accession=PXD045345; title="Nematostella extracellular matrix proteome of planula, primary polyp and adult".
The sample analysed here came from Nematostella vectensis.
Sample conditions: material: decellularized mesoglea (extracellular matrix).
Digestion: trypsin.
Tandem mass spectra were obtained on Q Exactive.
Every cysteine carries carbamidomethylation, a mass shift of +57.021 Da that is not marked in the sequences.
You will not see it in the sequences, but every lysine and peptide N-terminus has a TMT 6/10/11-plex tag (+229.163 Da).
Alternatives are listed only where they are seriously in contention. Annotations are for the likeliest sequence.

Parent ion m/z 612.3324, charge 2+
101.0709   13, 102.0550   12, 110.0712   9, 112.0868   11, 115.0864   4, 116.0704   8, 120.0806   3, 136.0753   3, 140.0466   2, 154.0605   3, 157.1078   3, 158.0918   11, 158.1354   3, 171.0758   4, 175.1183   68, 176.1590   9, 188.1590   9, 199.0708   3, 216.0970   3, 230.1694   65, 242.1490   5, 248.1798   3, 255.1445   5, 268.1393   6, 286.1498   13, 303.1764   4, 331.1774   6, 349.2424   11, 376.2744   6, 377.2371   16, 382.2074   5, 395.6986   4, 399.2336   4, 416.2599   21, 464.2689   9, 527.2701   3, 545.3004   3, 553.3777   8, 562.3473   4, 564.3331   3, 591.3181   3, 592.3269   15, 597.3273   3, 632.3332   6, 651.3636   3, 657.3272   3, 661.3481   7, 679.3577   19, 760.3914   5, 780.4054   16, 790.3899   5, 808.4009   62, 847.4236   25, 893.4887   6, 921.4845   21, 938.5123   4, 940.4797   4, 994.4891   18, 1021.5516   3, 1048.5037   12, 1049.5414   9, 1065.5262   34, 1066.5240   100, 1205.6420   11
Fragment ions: 101.07 = imm. Q; 102.06 = imm. E; 112.09 = imm. R-NH3; 120.08 = imm. F; 157.11 = y1-H2O; 158.09 = y1-NH3; 175.12 = y1; 216.10 = internal-SQ; 230.17 = intact tag; 242.15 = internal-LQ; 286.15 = y2-NH3; 303.18 = y2; 349.24 = a1; 377.24 = b1; 399.23 = y3-NH3; 416.26 = y3; 464.27 = b2; 545.30 = y4; 564.33 = a3; 592.33 = b3; 632.33 = y5; 651.36 = a4; 661.35 = b4-H2O; 679.36 = b4; 760.39 = y6; 780.41 = a5; 790.39 = b5-H2O; 808.40 = b5; 847.42 = y7; 893.49 = a6; 921.48 = b6; 1021.55 = a7; 1049.54 = b7
Suggested sequence: FSQSELQR
Estimated probability: 0.99
Other candidates: none found
Elemental formula: C50[13C]4H87N14[15N]O17 | Theoretical neutral mass: 1222.6509 Da | Mass error: -0.5 ppm | Intensity explained: 62% | Cleavages seen: 7 of 7 | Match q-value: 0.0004 | Source protein: Uncharacterized protein (NEMVEDRAFT_v1g239710, A7RP50) | Protein positions: 594-601 | Organism: Nematostella vectensis | Observed mass: 1222.650 Da | Residues the ladder does not order: none